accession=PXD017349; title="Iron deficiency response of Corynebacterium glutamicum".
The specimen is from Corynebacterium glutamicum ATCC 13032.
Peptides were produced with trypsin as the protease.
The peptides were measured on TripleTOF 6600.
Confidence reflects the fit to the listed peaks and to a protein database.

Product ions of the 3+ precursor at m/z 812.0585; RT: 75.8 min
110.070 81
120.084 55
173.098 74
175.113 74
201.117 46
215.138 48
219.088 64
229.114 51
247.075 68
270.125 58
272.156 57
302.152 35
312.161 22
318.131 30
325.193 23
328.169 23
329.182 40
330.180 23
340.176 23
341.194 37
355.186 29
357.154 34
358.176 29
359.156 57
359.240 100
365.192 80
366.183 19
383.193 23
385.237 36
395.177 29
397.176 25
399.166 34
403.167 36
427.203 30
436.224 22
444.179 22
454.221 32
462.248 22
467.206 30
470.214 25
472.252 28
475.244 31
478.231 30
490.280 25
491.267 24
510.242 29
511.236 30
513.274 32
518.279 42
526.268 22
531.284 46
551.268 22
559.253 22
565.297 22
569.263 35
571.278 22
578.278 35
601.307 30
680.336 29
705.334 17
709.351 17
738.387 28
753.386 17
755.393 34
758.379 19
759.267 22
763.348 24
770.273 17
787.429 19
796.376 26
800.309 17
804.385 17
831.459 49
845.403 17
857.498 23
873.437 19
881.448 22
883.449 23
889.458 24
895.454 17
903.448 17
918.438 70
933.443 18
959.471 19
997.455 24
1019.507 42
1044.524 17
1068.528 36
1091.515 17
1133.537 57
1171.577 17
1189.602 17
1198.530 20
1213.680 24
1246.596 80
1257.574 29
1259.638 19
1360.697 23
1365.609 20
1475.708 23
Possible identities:
#1 MDATQGITAADILNTYSHGDIAR, probability 90%
Formula: C102H164N30O37S; Theoretical neutral mass: 2433.1594 Da; Precursor mass error: -2.4 ppm; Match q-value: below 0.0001; From protein: Ribosomal RNA small subunit methyltransferase H (rsmH, Q8NNM7); Residues: 147-169; Species: Corynebacterium glutamicum; Precursor neutral mass: 2433.154 Da
Annotated peaks: 359.240 y3+ +IAR | 531.284 y5+ +GD | 755.393 y7+ +SH | 918.438 y8+ +Y | 1019.507 y9+ +T | 510.242 y9++ | 1133.537 y10+ +N | 1246.596 y11+ +L | 247.075 b2+ +MD | 513.274 y5-H2O+ | 110.070 immonium H